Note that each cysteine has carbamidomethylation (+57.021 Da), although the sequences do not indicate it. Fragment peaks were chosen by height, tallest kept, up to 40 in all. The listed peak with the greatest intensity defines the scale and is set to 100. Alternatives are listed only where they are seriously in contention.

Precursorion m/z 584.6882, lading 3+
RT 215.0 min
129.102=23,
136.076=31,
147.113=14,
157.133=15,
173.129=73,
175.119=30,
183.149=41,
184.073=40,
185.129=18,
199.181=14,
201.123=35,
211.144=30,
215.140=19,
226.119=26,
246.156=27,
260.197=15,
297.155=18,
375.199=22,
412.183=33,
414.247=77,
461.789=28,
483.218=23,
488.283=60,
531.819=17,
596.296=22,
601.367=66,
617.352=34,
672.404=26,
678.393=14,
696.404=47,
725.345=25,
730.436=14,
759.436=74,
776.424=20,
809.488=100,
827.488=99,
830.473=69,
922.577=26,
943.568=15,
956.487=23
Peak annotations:
- 175.119: y1
- 246.156: y2
- 375.199: y3
- 488.283: y4
- 601.367: y5
- 672.404: y6
- 759.436: y7
- 830.473: y8
- 696.404: b6
- 809.488: b7
- 922.577: b8
- 461.789: b8(2+)
- 678.393: b6-H2O
- 531.819: b10-H2O(2+)
- 157.133: int LA-CO
- 183.149: int PL-CO
- 185.129: int LA
- 211.144: int PL
- 215.140: int TL
Possible identities:
#1 IRPLDTLLASALIEAR (90%)
Molecular formula: C78H138N22O23; Calculated monoisotopic mass: 1751.0305 Da; Intensity explained: 52%; Bonds covered: 10 of 15; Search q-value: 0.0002; Observed mass: 1751.043 Da

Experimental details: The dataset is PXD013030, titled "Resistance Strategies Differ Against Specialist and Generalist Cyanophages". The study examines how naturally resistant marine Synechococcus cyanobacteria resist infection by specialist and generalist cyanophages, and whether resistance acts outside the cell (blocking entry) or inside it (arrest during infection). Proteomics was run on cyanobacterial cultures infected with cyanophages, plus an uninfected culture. The proteins were cleaved with trypsin. The instrument in this experiment was Q Exactive; ions were fragmented by HCD.